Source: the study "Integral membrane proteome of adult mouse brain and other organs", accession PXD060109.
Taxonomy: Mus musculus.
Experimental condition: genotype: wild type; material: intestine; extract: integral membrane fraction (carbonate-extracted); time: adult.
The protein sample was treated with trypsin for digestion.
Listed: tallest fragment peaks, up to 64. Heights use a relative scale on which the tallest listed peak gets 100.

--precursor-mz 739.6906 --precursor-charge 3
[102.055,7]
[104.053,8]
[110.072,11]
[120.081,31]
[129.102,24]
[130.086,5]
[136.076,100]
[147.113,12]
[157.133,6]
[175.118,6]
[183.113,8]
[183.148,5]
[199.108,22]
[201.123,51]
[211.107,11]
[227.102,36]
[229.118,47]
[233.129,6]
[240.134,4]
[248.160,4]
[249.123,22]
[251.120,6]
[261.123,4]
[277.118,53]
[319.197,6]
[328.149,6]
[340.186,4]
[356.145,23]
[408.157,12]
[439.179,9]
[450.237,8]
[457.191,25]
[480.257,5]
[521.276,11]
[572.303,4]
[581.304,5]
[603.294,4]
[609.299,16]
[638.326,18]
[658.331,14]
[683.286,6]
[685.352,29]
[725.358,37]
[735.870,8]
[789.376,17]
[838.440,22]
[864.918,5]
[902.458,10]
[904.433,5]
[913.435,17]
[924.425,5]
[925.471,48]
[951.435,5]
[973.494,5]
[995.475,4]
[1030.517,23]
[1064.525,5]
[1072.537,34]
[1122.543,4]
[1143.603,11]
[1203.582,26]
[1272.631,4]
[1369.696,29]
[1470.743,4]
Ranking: {"EVYPEETPELGAIMHAMATK": 0.99}
Modifications: none | Formula: C97H153N23O32S2 | Calculated mass: 2216.0493 Da | Bonds covered: 17 of 19 | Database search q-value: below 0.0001 | Protein match: Glycosaminoglycan xylosylkinase (Fam20b, Q8VCS3) | Protein positions: 75-94 | Measured neutral mass: 2216.050 Da | Order not shown by the fragments: E1-V2
Fragment matches:
[102.055,7] a1
[104.053,8] Imm-M
[110.072,11] Imm-H
[120.081,31] n/a
[129.102,24] y1-H2O
[130.086,5] y1-NH3
[136.076,100] Imm-Y
[147.113,12] y1
[157.133,6] n/a
[175.118,6] n/a
[183.113,8] n/a
[183.148,5] n/a
[199.108,22] TP internal
[201.123,51] a2
[211.107,11] b2-H2O
[227.102,36] PE internal
[229.118,47] b2
[233.129,6] YP-CO internal
[240.134,4] n/a
[248.160,4] y2
[249.123,22] n/a
[251.120,6] n/a
[261.123,4] YP internal
[277.118,53] n/a
[319.197,6] y3
[328.149,6] ETP internal
[340.186,4] PEL internal
[356.145,23] PEE internal
[408.157,12] n/a
[439.179,9] n/a
[450.237,8] y4
[457.191,25] PEET internal
[480.257,5] n/a
[521.276,11] y5
[572.303,4] y11^2+
[581.304,5] n/a
[603.294,4] n/a
[609.299,16] y17^3+
[638.326,18] n/a
[658.331,14] y6
[683.286,6] PEETPE internal
[685.352,29] y13^2+
[725.358,37] n/a
[735.870,8] y14^2+
[789.376,17] y7
[838.440,22] n/a
[864.918,5] y16^2+
[902.458,10] y8
[904.433,5] y17-H2O^2+
[913.435,17] n/a
[924.425,5] n/a
[925.471,48] n/a
[951.435,5] n/a
[973.494,5] y9
[995.475,4] n/a
[1030.517,23] y10
[1064.525,5] n/a
[1072.537,34] n/a
[1122.543,4] n/a
[1143.603,11] y11
[1203.582,26] n/a
[1272.631,4] y12
[1369.696,29] y13
[1470.743,4] y14
Looks chimeric with: FEMFSLSGTFGTR, 2+, precursor 740.35. Ions: y1 175.118, b2 277.118, b3 408.157, y4 480.257, y5 581.304, y6 638.326, y7 725.358, y8 838.440, y9 925.471, y10 1072.537, y11 1203.582